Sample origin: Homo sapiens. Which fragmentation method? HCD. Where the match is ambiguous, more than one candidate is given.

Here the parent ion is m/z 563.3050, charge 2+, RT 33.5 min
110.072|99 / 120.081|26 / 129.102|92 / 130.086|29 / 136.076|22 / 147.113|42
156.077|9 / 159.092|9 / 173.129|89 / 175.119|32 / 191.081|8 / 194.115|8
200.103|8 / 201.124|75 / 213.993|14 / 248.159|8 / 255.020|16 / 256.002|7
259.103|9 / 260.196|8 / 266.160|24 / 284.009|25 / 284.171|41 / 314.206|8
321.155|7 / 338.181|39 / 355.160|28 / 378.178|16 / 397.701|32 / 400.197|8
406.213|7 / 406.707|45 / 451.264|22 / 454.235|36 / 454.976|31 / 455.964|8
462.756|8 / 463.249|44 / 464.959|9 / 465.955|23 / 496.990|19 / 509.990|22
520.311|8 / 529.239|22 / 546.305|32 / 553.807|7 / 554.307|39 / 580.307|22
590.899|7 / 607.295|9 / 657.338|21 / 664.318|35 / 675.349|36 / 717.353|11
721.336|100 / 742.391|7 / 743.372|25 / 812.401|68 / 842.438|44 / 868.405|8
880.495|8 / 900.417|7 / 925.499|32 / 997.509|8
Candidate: SLLHQ(deam)YVHK (prob. 99%)
Mods: deamidation on Q5
Monoisotopic mass: 1124.5978 Da
Cleavages seen: 7 of 8
From protein: Ras-related protein Rab-7b (RAB7B, Q96AH8)
Order taken from the database: S1-L2
Interpreted peaks:
Imm-H	110.072
y1-H2O	129.102
y1-NH3	130.086
Imm-Y	136.076
y1	147.113
a2	173.129
b2	201.124
y2-H2O	266.160
y2	284.171
b3	314.206
y5++	338.181
int. YVH	400.197
y6++	406.707
b4	451.264
y7++	463.249
int. HQ(deam)YV	529.239
y4	546.305
p-H2O++	554.307
b5	580.307
y5	675.349
b6	743.372
y6	812.401
b7	842.438
y7	925.499